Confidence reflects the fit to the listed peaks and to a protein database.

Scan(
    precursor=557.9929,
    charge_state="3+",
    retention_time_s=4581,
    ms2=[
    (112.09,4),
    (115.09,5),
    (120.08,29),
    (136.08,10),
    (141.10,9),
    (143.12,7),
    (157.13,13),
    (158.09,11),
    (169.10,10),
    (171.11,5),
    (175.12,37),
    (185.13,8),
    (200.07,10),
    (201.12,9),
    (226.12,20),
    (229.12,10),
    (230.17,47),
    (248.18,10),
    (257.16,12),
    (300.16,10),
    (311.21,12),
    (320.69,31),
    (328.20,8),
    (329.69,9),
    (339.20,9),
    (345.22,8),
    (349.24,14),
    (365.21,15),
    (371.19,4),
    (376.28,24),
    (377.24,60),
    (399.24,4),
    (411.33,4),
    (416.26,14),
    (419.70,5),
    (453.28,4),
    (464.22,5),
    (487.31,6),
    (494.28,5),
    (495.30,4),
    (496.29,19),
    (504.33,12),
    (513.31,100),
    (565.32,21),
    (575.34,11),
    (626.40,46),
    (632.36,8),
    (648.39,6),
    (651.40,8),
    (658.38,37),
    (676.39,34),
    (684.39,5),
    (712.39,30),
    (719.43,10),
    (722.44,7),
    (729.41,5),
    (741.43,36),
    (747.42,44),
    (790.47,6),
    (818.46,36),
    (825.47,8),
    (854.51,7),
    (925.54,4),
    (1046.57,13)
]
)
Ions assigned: 175.12 y1 +R; 345.22 y3 +GL; 416.26 y4 +A; 513.31 y5 +P; 257.16 y5^2; 626.40 y6 +I; 741.43 y7 +D; 854.51 y8 +I; 925.54 y9 +A; 377.24 b1 +[+229.1629]-F; 575.34 b3 +PT; 676.39 b4 +T; 747.42 b5 +A; 818.46 b6 +A; 1046.57 b8 +ID; 158.09 y1-17; 328.20 y3-17; 399.24 y4-17; 496.29 y5-17; 658.38 b4-18; 729.41 b5-18; 349.24 a1; 648.39 a4; 719.43 a5; 790.47 a6; 141.10 internal PA-28; 143.12 internal GL-28; 157.13 internal AI-28; 169.10 internal PA; 171.11 internal GL; 185.13 internal AI; 201.12 internal ID-28; 226.12 internal PAG; 229.12 internal ID; 300.16 internal PTT; 339.20 internal IPAG; 371.19 internal PTTA; 112.09 Imm-R-17; 120.08 Imm-F; 230.17 cleaved tag
Interpretation: [+229.1629]-FPTTAAIDIPAGLR
P(correct): 99%
PTMs: a TMT 6/10/11-plex tag on the N-terminus
Calculated mass: 1670.9558 Da
Mass error: +0.6 ppm
Bonds covered: 11 of 13
Organism: Synechococcus elongatus
Precursor neutral mass: 1670.957 Da

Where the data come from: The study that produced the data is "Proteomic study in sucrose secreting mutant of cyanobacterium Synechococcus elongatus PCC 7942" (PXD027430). Sample origin: Synechococcus elongatus PCC 7942 = FACHB-805. Experimental condition: strain: PCC 7942. The digestion used trypsin. Mass spectrometer: Q Exactive HF.